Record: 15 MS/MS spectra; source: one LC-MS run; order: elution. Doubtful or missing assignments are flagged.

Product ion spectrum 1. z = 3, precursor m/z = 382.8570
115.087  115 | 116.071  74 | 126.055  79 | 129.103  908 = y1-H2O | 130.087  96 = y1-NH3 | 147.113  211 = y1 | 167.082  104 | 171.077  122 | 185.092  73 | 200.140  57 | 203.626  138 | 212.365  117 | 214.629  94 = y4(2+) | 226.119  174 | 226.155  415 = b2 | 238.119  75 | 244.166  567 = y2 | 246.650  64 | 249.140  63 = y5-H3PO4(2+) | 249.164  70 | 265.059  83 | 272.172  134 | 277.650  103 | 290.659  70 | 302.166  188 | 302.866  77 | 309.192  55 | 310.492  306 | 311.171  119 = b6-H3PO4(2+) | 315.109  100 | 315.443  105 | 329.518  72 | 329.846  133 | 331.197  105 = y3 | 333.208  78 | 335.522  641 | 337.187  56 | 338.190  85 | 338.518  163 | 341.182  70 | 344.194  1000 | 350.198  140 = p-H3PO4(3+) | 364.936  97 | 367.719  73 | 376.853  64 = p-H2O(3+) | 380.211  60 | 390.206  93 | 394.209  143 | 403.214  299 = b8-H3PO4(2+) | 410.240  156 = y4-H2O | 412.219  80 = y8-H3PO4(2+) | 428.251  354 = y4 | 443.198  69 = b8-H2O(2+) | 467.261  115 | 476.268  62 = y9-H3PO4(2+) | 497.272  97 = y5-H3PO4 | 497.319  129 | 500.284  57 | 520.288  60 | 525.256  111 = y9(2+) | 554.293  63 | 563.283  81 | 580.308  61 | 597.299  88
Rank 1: PKPQTS(ph)PSPK - 90%; or PKPQT(ph)SPSPK - 10%
PTMs: phosphorylation on S6
Chemical formula: C47H80N13O18P
Share of listed intensity explained: 40%
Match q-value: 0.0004
From protein: Adenylyl cyclase-associated protein 1 (CAP1, Q01518)
Peptide ends: one end was not made by the enzyme
Residues whose order the peaks leave open: P3-S6

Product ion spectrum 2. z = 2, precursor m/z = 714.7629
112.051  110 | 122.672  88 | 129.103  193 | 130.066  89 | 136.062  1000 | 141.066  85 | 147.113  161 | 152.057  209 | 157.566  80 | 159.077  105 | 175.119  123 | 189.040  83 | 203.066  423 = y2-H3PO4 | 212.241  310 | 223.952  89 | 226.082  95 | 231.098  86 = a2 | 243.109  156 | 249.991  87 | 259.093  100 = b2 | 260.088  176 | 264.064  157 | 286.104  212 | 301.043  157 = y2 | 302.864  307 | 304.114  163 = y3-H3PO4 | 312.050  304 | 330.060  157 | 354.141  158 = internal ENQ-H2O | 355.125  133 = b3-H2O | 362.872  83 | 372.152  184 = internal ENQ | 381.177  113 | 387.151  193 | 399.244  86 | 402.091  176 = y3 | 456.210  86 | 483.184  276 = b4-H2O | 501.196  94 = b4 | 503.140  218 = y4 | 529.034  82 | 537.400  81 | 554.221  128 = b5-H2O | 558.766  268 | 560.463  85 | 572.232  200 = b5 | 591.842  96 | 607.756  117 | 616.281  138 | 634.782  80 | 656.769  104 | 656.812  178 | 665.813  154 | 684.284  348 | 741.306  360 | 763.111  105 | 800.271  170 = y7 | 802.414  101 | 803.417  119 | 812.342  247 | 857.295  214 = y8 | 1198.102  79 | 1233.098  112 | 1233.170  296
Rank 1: EENQAGPEATTS(ph)D - 98%
PTMs: phosphorylation on S12
Chemical formula: C52H82N15O30P
Share of listed intensity explained: 26%
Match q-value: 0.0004
From protein: Paralemmin-1 (PALM, O75781)
Peptide ends: one end was not made by the enzyme
Residues whose order the peaks leave open: N3-Q4, P7-A9, S12-D13

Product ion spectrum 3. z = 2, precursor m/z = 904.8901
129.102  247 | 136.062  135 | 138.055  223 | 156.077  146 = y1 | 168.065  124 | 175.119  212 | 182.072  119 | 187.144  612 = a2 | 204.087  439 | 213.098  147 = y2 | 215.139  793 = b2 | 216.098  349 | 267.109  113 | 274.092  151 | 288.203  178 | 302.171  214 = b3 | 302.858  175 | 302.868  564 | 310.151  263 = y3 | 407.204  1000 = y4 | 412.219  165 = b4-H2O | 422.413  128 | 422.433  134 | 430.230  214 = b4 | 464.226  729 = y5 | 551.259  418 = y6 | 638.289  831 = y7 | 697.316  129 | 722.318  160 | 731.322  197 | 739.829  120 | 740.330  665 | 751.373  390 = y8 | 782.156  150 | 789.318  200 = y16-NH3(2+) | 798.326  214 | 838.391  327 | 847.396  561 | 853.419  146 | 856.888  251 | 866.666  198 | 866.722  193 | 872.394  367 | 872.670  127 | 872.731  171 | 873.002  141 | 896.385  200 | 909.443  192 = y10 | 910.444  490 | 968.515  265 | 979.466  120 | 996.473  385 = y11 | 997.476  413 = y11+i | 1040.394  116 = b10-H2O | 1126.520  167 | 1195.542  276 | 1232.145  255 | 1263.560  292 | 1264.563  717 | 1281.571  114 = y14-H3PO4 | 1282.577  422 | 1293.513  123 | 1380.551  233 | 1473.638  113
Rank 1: TLSQS(ph)SESGTLSSGPPGH - 65%; or TLSQSS(ph)ESGTLSSGPPGH - 30%
From protein: Protein NDRG2 (NDRG2, Q9UN36)

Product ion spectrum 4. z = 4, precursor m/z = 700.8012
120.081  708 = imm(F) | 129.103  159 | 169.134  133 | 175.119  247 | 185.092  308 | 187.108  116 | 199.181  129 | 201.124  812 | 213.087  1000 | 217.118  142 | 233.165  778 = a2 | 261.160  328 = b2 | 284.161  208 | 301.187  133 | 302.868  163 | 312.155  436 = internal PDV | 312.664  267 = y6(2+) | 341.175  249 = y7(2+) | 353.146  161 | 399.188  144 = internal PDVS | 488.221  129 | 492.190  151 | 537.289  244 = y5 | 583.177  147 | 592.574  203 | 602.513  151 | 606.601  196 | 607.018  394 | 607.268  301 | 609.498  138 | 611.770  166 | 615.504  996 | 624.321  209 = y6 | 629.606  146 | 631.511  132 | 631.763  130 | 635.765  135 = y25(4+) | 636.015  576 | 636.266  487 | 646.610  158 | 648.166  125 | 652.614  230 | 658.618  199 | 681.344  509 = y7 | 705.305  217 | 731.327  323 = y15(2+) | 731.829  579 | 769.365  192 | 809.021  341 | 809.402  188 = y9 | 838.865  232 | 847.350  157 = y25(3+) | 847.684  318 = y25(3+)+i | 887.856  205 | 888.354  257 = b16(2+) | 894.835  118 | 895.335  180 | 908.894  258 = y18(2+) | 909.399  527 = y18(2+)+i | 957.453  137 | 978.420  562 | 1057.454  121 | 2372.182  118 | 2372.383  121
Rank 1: FLPDVSASS(ph)PEEPHSDSEGAGSGARPH - 50%; or FLPDVS(ph)ASSPEEPHSDSEGAGSGARPH - 25%; or FLPDVSAS(ph)SPEEPHSDSEGAGSGARPH - 15%
From protein: Reticulophagy regulator 2 (RETREG2, Q8NC44)

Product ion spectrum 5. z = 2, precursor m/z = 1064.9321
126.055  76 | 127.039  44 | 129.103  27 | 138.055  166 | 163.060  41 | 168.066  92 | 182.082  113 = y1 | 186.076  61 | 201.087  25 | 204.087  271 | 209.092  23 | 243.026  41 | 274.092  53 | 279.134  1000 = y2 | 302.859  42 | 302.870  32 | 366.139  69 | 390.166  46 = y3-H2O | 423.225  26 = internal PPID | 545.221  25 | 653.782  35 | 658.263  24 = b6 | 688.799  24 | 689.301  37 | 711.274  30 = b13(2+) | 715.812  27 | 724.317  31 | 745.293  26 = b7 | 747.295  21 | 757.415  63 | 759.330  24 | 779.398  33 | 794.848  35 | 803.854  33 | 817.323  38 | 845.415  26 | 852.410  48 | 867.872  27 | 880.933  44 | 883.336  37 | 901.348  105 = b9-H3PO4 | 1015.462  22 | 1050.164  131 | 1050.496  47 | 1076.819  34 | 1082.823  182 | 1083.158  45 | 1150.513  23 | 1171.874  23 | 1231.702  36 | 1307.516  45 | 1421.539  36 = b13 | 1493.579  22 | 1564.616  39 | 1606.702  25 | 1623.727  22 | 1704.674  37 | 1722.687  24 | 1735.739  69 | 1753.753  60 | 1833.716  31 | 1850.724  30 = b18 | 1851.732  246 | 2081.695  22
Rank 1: TATC(cam)HSSSS(ph)PPIDAASAEPY - 70%; or TATC(cam)HSSS(ph)SPPIDAASAEPY - 20%
From protein: Microtubule-associated protein 1B (MAP1B, P46821)

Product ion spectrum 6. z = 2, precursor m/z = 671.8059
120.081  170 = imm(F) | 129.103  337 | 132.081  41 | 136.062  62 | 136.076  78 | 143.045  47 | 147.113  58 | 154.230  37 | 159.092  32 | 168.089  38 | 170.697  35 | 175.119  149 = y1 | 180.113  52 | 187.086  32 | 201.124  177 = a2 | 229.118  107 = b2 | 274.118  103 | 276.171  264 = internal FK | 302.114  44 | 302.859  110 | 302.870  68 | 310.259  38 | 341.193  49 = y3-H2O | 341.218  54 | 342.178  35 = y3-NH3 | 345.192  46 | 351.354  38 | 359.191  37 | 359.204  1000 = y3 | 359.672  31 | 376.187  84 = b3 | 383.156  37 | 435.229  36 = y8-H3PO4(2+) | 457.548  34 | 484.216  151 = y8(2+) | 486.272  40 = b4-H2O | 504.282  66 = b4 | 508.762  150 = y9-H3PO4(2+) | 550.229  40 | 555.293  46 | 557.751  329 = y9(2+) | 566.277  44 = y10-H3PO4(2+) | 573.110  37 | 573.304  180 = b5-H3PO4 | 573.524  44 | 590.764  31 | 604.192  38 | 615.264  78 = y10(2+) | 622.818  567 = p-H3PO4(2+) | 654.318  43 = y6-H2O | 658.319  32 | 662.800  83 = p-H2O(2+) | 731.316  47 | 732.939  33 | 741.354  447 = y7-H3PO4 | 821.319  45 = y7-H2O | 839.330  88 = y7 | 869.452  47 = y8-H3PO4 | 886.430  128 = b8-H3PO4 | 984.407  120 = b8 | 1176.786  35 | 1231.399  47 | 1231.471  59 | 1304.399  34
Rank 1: LDFKS(ph)PTDPSR - 80%; or LDFKSPT(ph)DPSR - 15%
From protein: Gamma-enolase (ENO2, P09104)

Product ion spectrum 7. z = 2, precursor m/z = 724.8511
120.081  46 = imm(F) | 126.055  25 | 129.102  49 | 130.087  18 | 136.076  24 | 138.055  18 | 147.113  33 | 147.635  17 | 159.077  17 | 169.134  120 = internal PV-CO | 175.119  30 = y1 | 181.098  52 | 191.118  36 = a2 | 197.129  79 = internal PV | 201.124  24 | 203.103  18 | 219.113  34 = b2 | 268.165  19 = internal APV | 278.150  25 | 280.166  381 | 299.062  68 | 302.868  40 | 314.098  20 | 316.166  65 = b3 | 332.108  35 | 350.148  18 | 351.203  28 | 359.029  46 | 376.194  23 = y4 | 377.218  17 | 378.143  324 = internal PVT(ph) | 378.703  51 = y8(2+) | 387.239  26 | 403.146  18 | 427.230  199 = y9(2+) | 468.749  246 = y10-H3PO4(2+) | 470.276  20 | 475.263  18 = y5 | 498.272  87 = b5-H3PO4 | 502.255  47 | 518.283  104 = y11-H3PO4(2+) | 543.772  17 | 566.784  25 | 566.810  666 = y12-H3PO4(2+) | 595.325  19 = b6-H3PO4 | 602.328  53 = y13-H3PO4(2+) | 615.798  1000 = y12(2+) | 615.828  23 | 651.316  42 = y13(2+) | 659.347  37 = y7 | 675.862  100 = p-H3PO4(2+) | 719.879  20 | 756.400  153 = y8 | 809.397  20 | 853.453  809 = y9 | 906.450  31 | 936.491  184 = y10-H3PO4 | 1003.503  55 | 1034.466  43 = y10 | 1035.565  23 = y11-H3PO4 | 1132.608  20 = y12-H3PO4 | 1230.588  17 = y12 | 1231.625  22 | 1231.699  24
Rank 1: FAPVT(ph)PPPSVGGSR - 99%
PTMs: phosphorylation on T5
Chemical formula: C62H98N17O21P
Share of listed intensity explained: 78%
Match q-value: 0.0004
From protein: F-box/LRR-repeat protein 20 (FBXL20, Q96IG2)
Peptide ends: one end was not made by the enzyme
Residues whose order the peaks leave open: P8-S9, G11-S13

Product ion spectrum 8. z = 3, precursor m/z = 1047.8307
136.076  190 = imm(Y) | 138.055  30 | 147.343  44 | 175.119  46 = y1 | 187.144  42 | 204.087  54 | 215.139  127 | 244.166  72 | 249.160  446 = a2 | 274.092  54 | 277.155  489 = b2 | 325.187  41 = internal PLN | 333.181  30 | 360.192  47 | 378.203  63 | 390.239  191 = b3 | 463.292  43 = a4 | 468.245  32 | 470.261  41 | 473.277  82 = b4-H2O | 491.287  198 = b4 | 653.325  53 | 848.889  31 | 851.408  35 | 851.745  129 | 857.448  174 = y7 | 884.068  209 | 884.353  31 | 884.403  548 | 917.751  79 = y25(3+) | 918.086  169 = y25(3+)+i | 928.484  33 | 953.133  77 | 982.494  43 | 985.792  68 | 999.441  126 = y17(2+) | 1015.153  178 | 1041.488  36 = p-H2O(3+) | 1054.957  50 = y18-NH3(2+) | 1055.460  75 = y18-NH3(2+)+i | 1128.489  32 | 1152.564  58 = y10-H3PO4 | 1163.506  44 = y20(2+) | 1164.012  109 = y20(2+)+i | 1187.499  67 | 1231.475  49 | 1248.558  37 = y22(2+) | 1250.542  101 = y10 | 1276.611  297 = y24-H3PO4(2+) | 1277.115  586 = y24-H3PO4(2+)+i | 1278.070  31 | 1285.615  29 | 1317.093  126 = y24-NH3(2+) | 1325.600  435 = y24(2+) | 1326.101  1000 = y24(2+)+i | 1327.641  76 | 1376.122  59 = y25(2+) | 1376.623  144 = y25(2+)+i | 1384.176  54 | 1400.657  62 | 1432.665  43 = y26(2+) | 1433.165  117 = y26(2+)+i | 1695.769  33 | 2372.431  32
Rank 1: YILTPGGLAEQPGQAEHQPES(ph)PLNETQR isolated at M+1 - 90%
PTMs: phosphorylation on S21
Chemical formula: C132H207N38O49P
Share of listed intensity explained: 69%
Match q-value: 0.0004
From protein: Tyrosine-protein kinase receptor TYRO3 (TYRO3, Q06418)
Residues whose order the peaks leave open: Y1-I2, P5-G6, G7-L8, A9-Q11, P12-Q18, P19-S21, P22-Q27

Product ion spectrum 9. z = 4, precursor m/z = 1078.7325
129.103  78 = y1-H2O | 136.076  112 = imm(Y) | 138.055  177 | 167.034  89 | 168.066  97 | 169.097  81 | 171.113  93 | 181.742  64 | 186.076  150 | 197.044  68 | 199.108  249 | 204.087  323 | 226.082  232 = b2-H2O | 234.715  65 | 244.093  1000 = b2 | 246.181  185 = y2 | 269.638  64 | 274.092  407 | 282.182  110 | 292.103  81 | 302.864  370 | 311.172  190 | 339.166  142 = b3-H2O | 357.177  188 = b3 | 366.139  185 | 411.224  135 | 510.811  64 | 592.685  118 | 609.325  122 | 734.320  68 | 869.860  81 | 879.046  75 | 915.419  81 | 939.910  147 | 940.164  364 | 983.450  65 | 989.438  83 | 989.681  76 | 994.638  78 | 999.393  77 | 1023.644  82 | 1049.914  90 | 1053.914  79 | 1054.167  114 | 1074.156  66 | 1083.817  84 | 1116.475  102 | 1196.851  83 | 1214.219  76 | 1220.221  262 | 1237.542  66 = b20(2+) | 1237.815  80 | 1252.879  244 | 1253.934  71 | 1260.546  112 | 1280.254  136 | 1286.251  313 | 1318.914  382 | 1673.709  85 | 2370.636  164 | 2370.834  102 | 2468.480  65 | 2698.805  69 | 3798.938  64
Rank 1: ENLC(cam)STFC(cam)KEVVRNAN(deam)EEEYSIGSSSEESAEVATEEVK - 30%; or ENLC(cam)STFC(cam)KEVVRN(deam)ANEEEYSIGSSSEESAEVATEEVK - 25%; or something unlisted - 45%

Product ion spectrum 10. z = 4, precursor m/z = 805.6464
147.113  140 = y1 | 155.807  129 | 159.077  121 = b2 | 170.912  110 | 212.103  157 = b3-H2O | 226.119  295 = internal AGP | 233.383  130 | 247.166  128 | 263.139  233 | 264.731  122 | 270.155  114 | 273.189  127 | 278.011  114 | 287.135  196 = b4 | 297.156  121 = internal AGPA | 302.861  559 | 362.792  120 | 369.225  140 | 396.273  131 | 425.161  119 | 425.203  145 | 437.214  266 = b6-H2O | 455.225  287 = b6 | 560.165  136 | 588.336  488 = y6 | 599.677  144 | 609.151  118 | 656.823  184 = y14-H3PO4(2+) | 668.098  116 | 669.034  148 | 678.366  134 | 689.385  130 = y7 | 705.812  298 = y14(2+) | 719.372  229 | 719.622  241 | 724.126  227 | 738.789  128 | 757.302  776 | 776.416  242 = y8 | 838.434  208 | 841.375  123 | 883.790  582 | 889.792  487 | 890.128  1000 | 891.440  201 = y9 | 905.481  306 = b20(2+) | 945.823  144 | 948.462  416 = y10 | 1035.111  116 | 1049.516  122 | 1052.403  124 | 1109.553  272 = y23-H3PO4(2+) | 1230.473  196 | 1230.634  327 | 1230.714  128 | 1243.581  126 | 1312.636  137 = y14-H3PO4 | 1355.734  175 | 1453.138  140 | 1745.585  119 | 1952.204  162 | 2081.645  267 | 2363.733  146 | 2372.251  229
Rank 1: ASAGPAPGPVVTAEGLHPSLPSPT(ph)GN(deam)STPLGSSK - 90%
PTMs: phosphorylation on T24 and deamidation on N26
Chemical formula: C136H220N37O51P
Share of listed intensity explained: 30%
From protein: TBC1 domain family member 10B (TBC1D10B, Q4KMP7)
Residues whose order the peaks leave open: A1-S2, A3-G4, P5-A6, P7-L20, P21-T24, P29-S33

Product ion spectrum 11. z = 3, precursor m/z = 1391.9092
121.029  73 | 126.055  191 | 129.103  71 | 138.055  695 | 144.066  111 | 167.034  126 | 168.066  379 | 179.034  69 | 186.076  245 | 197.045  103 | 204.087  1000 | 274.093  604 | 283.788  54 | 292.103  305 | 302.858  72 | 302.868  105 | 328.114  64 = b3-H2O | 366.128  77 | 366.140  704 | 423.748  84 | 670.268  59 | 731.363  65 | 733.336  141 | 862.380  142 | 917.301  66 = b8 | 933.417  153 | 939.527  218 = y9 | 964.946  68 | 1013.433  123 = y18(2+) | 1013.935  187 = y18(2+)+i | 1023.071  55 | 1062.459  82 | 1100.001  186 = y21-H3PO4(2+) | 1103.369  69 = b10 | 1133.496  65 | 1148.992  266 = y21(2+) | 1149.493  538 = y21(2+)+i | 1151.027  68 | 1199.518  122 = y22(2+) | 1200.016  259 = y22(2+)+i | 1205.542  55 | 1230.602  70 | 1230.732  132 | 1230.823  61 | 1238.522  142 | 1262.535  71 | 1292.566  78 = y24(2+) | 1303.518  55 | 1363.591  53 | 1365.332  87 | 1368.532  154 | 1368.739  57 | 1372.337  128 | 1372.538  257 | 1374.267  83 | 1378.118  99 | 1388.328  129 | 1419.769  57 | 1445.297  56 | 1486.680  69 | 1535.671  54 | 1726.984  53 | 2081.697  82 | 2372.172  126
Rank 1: DTEDPDDEGEGEEGLSVTPSSPEGDS(ph)PKES(ph)PPEILSGAR isolated at M+2 - 55%; or something unlisted - 45%

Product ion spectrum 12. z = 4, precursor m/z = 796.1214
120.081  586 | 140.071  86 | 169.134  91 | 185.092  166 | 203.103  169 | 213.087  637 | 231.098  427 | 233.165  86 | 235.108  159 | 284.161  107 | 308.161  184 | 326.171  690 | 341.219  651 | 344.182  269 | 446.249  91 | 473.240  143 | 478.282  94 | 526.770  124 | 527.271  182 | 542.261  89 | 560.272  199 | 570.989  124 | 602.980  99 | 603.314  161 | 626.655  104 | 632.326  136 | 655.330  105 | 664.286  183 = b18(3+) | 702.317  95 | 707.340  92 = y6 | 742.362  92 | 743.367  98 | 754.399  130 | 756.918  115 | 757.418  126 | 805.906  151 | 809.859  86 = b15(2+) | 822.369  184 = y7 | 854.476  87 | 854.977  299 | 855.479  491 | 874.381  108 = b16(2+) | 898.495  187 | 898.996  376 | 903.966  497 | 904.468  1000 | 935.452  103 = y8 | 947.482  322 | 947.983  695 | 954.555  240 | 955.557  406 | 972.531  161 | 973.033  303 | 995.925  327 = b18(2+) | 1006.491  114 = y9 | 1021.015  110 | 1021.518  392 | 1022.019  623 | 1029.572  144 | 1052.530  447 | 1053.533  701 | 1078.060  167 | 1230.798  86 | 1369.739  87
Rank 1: KKSEPSS(ph)PDHGSSTIEQDLAALDAEMTQK isolated at M+1 - 20%; or KKSEPS(ph)SPDHGSSTIEQDLAALDAEMTQK isolated at M+1 - 10%; or KKS(ph)EPSSPDHGSSTIEQDLAALDAEMTQK isolated at M+1 - 10%; or something unlisted - 60%

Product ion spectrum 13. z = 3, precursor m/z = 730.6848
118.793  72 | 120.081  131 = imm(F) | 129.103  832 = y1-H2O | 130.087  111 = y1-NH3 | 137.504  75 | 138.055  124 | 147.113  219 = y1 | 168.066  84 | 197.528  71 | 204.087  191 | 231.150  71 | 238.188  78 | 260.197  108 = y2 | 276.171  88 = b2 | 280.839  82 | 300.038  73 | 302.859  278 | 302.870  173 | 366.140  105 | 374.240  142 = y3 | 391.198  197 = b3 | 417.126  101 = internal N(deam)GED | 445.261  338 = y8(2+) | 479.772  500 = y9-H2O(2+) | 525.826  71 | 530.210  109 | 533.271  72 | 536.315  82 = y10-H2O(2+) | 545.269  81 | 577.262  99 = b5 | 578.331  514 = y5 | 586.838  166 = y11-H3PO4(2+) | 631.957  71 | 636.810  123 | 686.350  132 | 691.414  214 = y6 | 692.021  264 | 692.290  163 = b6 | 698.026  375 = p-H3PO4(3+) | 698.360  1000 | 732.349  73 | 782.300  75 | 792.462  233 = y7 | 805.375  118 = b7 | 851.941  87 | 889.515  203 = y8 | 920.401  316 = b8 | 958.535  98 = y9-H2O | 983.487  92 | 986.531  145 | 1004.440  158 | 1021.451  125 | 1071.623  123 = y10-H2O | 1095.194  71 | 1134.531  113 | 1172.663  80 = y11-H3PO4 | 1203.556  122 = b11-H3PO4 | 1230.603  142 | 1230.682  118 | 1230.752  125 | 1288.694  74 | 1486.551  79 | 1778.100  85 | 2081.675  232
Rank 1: KFN(deam)GEDIDT(ph)ISPTLGFNIK - 90%
PTMs: deamidation on N3 and phosphorylation on T9
Chemical formula: C95H149N22O35P
Share of listed intensity explained: 52%
From protein: ADP-ribosylation factor-like protein 2 (ARL2, P36404)
Residues whose order the peaks leave open: K1-F2, G4-E5, T9-S11, G15-F16

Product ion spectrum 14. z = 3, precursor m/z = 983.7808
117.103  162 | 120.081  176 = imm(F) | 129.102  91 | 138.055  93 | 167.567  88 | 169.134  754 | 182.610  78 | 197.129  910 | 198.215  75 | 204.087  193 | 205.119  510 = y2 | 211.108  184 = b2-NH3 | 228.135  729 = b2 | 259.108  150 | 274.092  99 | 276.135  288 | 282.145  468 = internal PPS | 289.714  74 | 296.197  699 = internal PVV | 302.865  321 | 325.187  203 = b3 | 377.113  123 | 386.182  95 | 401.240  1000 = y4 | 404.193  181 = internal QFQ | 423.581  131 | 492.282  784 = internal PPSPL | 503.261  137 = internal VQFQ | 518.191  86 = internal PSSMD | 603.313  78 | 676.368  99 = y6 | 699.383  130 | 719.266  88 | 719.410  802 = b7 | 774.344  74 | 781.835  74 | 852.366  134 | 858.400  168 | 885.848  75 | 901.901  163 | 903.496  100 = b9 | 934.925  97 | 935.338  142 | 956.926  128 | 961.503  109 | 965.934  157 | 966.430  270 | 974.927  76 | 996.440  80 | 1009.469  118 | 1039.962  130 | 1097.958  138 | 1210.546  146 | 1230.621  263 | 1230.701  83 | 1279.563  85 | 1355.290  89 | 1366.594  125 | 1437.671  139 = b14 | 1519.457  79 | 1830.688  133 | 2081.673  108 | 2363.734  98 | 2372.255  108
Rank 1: VQPPSPLPSSMDSNSS(ph)PEEVQFQPVVS - 75%; or VQPPSPLPSSMDSNS(ph)SPEEVQFQPVVS - 10%; or something unlisted - 15%
From protein: Ankyrin-2 (ANK2, Q01484)

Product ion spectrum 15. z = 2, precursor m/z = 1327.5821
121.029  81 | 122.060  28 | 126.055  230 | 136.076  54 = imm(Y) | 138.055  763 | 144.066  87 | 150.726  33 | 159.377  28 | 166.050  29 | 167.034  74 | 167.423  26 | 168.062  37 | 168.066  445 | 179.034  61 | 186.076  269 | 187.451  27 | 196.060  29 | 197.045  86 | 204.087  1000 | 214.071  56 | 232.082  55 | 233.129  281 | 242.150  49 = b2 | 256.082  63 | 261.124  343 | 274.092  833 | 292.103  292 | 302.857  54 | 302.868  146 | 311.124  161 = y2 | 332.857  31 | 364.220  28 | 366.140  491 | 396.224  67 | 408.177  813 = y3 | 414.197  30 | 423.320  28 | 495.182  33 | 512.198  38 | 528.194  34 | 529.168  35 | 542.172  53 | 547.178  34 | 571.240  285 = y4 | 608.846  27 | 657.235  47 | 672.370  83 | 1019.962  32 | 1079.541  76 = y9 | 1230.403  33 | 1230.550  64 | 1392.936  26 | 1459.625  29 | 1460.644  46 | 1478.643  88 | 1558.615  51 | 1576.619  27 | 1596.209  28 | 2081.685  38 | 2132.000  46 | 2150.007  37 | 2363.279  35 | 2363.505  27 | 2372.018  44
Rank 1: LQSTEFSPSGSETGS(ph)PGLQIYPYE - 50%; or something unlisted - 50%

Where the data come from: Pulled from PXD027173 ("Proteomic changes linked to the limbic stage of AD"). The specimen is from Homo sapiens. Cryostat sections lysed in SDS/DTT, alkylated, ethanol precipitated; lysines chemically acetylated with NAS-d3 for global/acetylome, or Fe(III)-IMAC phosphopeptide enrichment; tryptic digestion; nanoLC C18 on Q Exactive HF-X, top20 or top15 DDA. Experimental condition: material: brain tissue, entorhinal cortex; clinical group: Alzheimer's disease (Braak stage III-IV); extract: Fe(III)-IMAC phosphopeptide enrichment. The digest was prepared with trypsin. Spectra were acquired by HCD fragmentation.